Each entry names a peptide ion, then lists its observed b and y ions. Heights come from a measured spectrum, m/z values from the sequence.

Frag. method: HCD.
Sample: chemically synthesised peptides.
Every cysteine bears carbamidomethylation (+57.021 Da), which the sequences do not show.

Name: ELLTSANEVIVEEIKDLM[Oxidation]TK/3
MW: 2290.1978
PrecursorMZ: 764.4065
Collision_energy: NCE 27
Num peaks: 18
147.113 3 y1
243.134 46 b2
356.218 11 b3
457.266 4 b4
508.280 11 y4
623.307 8 y5
717.400 11 y12^2+
751.402 6 y6
781.921 8 y13^2+
838.942 26 y14^2+
874.461 41 y15^2+
917.977 100 y16^2+
968.501 98 y17^2+
993.529 10 y8
1025.043 55 y18^2+
1122.571 6 y9
1221.640 8 y10
1334.724 7 y11

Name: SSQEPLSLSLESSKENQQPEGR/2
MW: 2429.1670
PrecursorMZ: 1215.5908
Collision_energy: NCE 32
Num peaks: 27
232.140 24 y2
303.130 14 b3
432.173 21 b4
458.236 88 y4
529.225 7 b5
586.294 20 y5
642.309 10 b6
714.353 10 y6
729.341 12 b7
794.882 11 y14^2+
828.396 31 y7
842.425 11 b8
851.424 6 y15^2+
894.940 26 y16^2+
957.438 27 y8
1000.008 100 y18^2+
1064.529 16 y19^2+
1085.533 21 y9
1172.565 32 y10
1259.597 54 y11
1388.640 41 y12
1501.724 31 y13
1588.756 72 y14
1701.840 25 y15
1788.872 21 y16
1844.887 4 b17
1999.009 21 y18

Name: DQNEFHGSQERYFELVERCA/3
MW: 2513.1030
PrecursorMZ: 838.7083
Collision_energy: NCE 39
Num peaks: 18
244.093 100 b2
250.086 27 y2
358.136 20 b3
406.187 38 y3
487.178 18 b4
535.229 15 y4
634.298 13 y5
671.832 12 y10^2+
747.382 31 y6
800.383 17 y12^2+
843.899 11 y13^2+
872.410 90 y14^2+
876.424 18 y7
940.939 51 y15^2+
1014.473 24 y16^2+
1023.493 20 y8
1136.016 10 y18^2+
1186.556 11 y9

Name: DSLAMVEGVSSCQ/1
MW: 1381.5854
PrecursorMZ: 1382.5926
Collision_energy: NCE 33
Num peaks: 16
147.076 17 y1
203.066 7 b2
307.107 70 y2
316.150 28 b3
387.187 100 b4
394.139 23 y3
481.171 23 y4
518.228 54 b5
580.240 9 y5
617.296 35 b6
637.261 15 y6
746.339 11 b7
766.304 11 y7
803.360 35 b8
865.372 4 y8
902.429 8 b9

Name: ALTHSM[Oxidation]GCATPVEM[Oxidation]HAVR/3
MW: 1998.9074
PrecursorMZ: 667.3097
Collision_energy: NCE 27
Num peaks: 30
175.119 6 y1
185.128 3 b2
274.187 2 y2
315.163 3 y5^2+
345.224 3 y3
379.684 3 y6^2+
423.235 6 b4
437.681 11 b8^2+
473.199 17 b9^2+
477.745 95 y8^2+
482.283 3 y4
523.723 34 b10^2+
528.269 11 y9^2+
572.250 14 b11^2+
629.319 8 y5
657.302 3 b6
714.324 6 b7
758.361 23 y6
789.347 16 y14^2+
857.430 11 y7
857.877 5 y15^2+
863.871 3 b16^2+
874.355 12 b8
908.400 7 y16^2+
913.405 2 b17^2+
945.392 25 b9
954.483 100 y8
1046.439 30 b10
1055.530 6 y9
1242.561 2 b12

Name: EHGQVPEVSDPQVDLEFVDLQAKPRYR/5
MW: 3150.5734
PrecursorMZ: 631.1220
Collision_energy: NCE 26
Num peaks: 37
175.119 4 y1
267.109 4 b2
276.132 1 b5^2+
324.130 2 b3
324.659 7 b6^2+
389.180 8 b7^2+
415.907 1 y10^3+
438.714 7 b8^2+
452.189 13 b4
459.767 2 y7^2+
464.930 3 y11^3+
482.230 4 b9^2+
516.309 6 y8^2+
539.744 1 b10^2+
545.639 1 y13^3+
551.257 49 b5
573.823 13 y9^2+
583.981 3 y14^3+
617.004 4 y15^3+
623.357 11 y10^2+
648.310 1 b6
652.299 1 b12^2+
659.690 2 y16^3+
692.041 100 y17^3+
696.891 18 y11^2+
730.383 10 y18^3+
761.412 16 y12^2+
777.353 26 b7
792.417 4 y20^3+
817.954 8 y13^2+
867.782 4 y22^3+
875.468 24 y14^2+
925.002 18 y15^2+
989.031 4 y16^2+
1037.558 7 y17^2+
1078.480 3 b10
1138.587 1 y19^2+

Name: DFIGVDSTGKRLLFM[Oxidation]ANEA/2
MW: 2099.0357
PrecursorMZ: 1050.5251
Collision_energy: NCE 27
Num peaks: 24
263.103 42 b2
333.140 7 y3
376.187 24 b3
404.178 4 y4
433.208 37 b4
532.277 20 b5
551.213 13 y5
647.304 12 b6
698.281 14 y6
727.377 32 y13^2+
784.891 11 y14^2+
834.425 6 y15^2+
848.940 17 b15^2+
862.935 38 y16^2+
884.459 24 b16^2+
919.477 38 y17^2+
941.480 39 b17^2+
993.012 57 y18^2+
1006.001 100 b18^2+
1080.551 12 y9
1208.646 5 y10
1265.667 7 y11
1289.685 7 b12
1402.769 10 b13

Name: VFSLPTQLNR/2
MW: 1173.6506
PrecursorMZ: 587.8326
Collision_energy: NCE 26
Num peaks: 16
175.119 1 y1
247.144 23 b2
289.162 2 y2
334.176 23 b3
364.706 16 y6^2+
402.246 2 y3
421.248 5 y7^2+
447.260 3 b4
464.764 1 y8^2+
530.305 2 y4
538.298 2 y9^2+
631.352 3 y5
728.405 100 y6
841.489 7 y7
928.521 44 y8
1075.589 3 y9

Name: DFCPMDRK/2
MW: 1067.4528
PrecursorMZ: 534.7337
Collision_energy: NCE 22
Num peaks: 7
263.103 7 b2
303.214 16 y2
403.686 77 y6^2+
423.133 31 b3
477.220 50 y7^2+
646.334 100 y5
806.365 23 y6

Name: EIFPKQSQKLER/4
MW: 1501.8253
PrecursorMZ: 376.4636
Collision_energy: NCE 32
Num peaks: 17
175.119 88 y1
209.126 6 y3^2+
243.134 5 b2
304.162 47 y2
371.884 100 y9^3+
380.719 16 y6^2+
417.246 95 y3
420.907 11 y10^3+
444.749 21 y7^2+
508.796 81 y8^2+
545.341 59 y4
557.322 69 y9^2+
673.399 13 y5
743.409 7 b6
760.431 60 y6
888.490 47 y7
1016.585 7 y8

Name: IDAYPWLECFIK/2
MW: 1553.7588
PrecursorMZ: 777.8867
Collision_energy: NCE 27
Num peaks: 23
147.113 2 y1
229.118 25 b2
260.197 1 y2
300.155 63 b3
407.265 1 y3
463.219 6 b4
498.255 1 y7^2+
546.781 39 y8^2+
560.271 1 b5
567.296 5 y4
628.313 8 y9^2+
663.831 1 y10^2+
696.339 7 y5
746.351 1 b6
809.423 8 y6
859.435 1 b7
988.477 1 b8
995.502 8 y7
1092.555 100 y8
1255.618 5 y9
1295.577 1 b10
1326.655 5 y10
1441.682 3 y11

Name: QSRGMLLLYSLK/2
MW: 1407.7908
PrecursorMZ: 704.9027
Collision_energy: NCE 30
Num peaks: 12
147.113 100 y1
260.197 64 y2
347.229 64 y3
393.718 16 b7^2+
450.260 17 b8^2+
510.292 23 y4
673.345 24 b6
786.429 69 b7
899.513 79 b8
1062.576 41 b9
1149.609 67 b10
1262.693 52 b11

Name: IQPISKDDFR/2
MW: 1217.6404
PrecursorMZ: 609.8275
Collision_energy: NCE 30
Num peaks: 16
175.119 3 y1
242.150 27 b2
322.187 34 y2
339.203 1 b3
384.188 2 y6^2+
437.214 3 y3
440.730 2 y7^2+
489.256 65 y8^2+
552.241 3 y4
553.285 1 y9^2+
680.336 3 y5
767.368 25 y6
782.441 1 b7
880.452 5 y7
897.468 4 b8
977.505 100 y8

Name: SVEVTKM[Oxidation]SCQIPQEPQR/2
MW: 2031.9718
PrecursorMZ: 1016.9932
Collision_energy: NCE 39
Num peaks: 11
175.119 17 y1
187.108 49 b2
316.150 49 b3
400.230 62 y3
415.219 13 b4
529.273 10 y4
754.384 100 y6
867.468 17 y7
995.527 11 y8
1155.557 13 y9
1242.590 30 y10